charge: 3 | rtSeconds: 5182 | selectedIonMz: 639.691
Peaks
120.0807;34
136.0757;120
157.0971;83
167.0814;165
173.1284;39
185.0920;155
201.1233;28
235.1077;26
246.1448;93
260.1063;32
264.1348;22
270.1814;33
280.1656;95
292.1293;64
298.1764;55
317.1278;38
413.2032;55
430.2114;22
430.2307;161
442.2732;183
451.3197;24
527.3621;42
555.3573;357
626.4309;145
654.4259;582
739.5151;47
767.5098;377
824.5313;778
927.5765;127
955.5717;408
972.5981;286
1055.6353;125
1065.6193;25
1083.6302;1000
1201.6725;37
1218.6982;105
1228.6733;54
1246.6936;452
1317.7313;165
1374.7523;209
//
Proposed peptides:
1) (tmtpro)-HLVIGMQYAGLPSIN | firm
PTMs: a TMTpro tag on the N-terminus
Elemental formula: C81[13C]7H142N20[15N]2O23S
Theoretical neutral mass: 1916.0514 Da
Share of listed intensity explained: 94%
Cleavages seen: 12 of 14
Measured neutral mass: 1916.051 Da
Specificity: one end was not made by the enzyme
Order taken from the database: P12-S13, I14-N15
What each peak is: Y immonium = 136.0757, internal PS-CO = 157.0971, internal PS-H2O = 167.0814, internal SI-CO = 173.1284, internal PS = 185.0920, internal SI = 201.1233, internal YA = 235.1077, y2 = 246.1448, internal MQ = 260.1063, internal QY-CO = 264.1348, internal VIG = 270.1814, internal LPS-H2O = 280.1656, internal QY = 292.1293, internal LPS = 298.1764, internal GMQ = 317.1278, y4-NH3 = 413.2032, internal IGMQ = 430.2114, y4 = 430.2307, b1 = 442.2732, a2 = 527.3621, b2 = 555.3573, a3 = 626.4309, b3 = 654.4259, a4 = 739.5151, b4 = 767.5098, b5 = 824.5313, a6 = 927.5765, b6 = 955.5717, a7 = 1055.6353, b7-H2O = 1065.6193, b7 = 1083.6302, a8 = 1218.6982, b8-H2O = 1228.6733, b8 = 1246.6936, b9 = 1317.7313, b10 = 1374.7523

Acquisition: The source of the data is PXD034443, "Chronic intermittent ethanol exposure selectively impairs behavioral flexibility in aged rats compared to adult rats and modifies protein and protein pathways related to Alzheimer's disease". Derived from Rattus norvegicus. Recorded for this sample: material: hippocampus; time: young adult (8 weeks old at start); tmt mix: ethanol gavage and water gavage rats; fraction: 16. Digestion was done with trypsin. Data acquired on Q Exactive HF.